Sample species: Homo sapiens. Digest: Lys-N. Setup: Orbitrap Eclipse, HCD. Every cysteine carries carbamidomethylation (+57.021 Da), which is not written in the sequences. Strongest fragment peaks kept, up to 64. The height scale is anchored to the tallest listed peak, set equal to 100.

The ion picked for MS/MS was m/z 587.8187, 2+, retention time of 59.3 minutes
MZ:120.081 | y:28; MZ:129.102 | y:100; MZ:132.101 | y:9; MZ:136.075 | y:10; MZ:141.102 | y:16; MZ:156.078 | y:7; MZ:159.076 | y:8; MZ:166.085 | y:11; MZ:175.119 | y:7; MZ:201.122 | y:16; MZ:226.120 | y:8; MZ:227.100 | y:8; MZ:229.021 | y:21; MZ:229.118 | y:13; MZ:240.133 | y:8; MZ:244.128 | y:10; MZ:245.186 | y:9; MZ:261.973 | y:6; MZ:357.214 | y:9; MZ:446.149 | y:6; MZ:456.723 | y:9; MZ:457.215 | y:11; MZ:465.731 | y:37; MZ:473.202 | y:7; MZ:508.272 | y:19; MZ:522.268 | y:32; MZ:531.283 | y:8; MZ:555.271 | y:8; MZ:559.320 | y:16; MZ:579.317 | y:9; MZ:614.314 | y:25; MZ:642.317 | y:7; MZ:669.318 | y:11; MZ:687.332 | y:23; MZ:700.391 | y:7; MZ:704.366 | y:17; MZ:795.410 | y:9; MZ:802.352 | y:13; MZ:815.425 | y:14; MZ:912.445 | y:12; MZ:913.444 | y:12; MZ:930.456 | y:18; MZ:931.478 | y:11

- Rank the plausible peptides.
  KDNDTLKDLL
Assignment confidence: 99%

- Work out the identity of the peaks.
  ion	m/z
y1	132.101
b2-H2O	226.120
b2-NH3	227.100
b2	244.128
y2	245.186
LKD internal	357.214
DNDT internal	446.149
b8-H2O++	456.723
b8-NH3++	457.215
b8++	465.731
b4	473.202
b9++	522.268
b6-H2O	669.318
b6	687.332
b7	815.425
b8-H2O	912.445
b8-H2O M+1	913.444
b8	930.456

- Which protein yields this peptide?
  Golgi reassembly-stacking protein 2 (GORASP2, Q9H8Y8), residues 50 to 59.

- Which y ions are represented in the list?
  y1 and y2.

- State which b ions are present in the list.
  b2, b4, b6, b7, b8 and b9.